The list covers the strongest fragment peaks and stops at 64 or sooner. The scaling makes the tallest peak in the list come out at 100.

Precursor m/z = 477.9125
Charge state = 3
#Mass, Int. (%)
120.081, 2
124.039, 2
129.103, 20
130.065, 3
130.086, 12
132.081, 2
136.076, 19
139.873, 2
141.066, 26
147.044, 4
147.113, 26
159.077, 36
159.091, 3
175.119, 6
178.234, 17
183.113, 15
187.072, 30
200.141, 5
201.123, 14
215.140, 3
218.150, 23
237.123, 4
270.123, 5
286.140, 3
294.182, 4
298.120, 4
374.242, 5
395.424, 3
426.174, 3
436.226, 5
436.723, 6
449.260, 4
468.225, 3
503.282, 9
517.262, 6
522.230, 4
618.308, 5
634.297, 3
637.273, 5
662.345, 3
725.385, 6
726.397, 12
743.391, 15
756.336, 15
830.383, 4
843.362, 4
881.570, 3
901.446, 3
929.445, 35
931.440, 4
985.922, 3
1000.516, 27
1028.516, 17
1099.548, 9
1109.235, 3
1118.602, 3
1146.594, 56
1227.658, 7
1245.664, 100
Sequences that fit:
1) GEVIRGW[+15.9949]DEGVAK	leaning, 70%
Precursor neutral mass: 1430.716 Da
Marked peaks: [(129.10, "y1-H2O"), (130.09, "y1-NH3"), (147.11, "y1"), (159.08, "a2"), (159.09, "imm W"), (187.07, "b2"), (200.14, "y2-H2O"), (201.12, "y2-NH3"), (218.15, "y2"), (286.14, "b3"), (374.24, "y4"), (503.28, "y5"), (517.26, "y9 2+"), (618.31, "y6"), (634.30, "b12-H2O 2+"), (929.45, "b8"), (1146.59, "y10"), (1227.66, "y11-H2O"), (1245.66, "y11")]

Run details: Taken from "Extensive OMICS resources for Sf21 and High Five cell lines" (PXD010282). Species listed for the study: Spodoptera frugiperda and Trichoplusia ni. Sample conditions: strain: High Five; material: cells; extract: tryptic peptides, high pH reversed-phase prefractionated; method: MaxQuant Andromeda peak list, HCD FTMS. The protease here was trypsin. Fragment peaks have been charge-reduced to 1+ wherever their charge could be determined.